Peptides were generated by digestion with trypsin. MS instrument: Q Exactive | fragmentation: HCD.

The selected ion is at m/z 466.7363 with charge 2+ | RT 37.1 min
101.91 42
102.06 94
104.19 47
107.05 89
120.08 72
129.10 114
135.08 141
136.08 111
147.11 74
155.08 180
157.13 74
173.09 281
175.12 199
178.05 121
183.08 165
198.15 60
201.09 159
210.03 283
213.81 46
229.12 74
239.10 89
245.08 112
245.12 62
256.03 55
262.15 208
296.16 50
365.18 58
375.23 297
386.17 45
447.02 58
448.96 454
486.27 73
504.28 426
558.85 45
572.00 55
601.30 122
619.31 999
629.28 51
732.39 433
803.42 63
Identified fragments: 175.12 is y1, 262.15 is y2, 375.23 is y3, 504.28 is y4, 619.31 is y5, 732.39 is y6, 803.42 is y7, 201.09 is b2, 245.12 is y2-NH3, 486.27 is y4-H2O, 601.30 is y5-H2O, 183.08 is b2-H2O, 296.16 is b3-H2O, 102.06 is a1, 173.09 is a2, 229.12 is internal-LD, 245.08 is internal-DE
Assignment: EALDELSR
Est. probability: 0.99
Could also be: -
Formula: C38H65N11O16; Monoisotopic mass: 931.4611 Da; Precursor mass error: -3.2 ppm; Backbone bonds with an ion: 7 of 7; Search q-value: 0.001; Residues the ladder does not order: none